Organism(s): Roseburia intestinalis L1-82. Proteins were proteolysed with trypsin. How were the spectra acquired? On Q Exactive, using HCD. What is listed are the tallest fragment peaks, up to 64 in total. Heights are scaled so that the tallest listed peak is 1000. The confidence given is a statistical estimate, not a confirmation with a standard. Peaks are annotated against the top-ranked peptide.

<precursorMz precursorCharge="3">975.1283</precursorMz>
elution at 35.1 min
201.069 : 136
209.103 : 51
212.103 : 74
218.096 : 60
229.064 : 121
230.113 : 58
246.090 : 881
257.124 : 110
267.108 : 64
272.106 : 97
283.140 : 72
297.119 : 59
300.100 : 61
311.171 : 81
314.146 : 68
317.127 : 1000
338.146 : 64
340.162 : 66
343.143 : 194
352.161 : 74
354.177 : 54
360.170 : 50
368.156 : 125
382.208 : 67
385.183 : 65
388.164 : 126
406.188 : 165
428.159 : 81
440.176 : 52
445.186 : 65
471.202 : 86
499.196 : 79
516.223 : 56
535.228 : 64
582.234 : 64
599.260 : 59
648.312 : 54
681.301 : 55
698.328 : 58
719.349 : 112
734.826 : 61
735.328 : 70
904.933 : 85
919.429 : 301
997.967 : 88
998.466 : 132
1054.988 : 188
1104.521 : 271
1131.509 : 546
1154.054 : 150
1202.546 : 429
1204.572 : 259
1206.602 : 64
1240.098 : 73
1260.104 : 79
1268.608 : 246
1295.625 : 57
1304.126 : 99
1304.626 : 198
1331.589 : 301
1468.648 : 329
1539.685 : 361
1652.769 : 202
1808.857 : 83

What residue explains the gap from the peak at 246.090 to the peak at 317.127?
Difference 71.037, in line with alanine (A) (residue mass 71.037).

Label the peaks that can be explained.
209.103  int AH
212.103  int GAT-H2O
218.096  a(2)
229.064  b(2)-NH3
230.113  int GAT
246.090  b(2)
257.124  int NAA
267.108  int HE
300.100  b(3)-NH3
314.146  int NAAG
317.127  b(3)
338.146  int AHE
360.170  a(4)
388.164  b(4)
406.188  y(3)
428.159  b(5)-NH3
445.186  b(5)
499.196  b(6)-NH3
516.223  b(6)
535.228  y(4)
599.260  b(7)-H2O
648.312  y(5)
698.328  b(8)-H2O
719.349  y(6)
734.826  y(13)++
735.328  y(13)++ iso1
904.933  y(17)++
919.429  y(8)
997.967  y(19)++
998.466  y(19)++ iso1
1054.988  y(20)++
1104.521  y(21)++
1131.509  y(10)
1154.054  y(22)++
1202.546  y(11)
1204.572  y(23)++
1240.098  y(24)++
1260.104  y(25)-NH3++
1268.608  y(25)++
1304.126  y(26)++
1304.626  y(26)++ iso1
1331.589  y(12)
1468.648  y(13)
1539.685  y(14)
1652.769  y(15)
1808.857  y(17)

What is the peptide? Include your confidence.
MNAAGATVVNGEGVIAHEAPDAEALEAC[+57.0215]R, probability 99%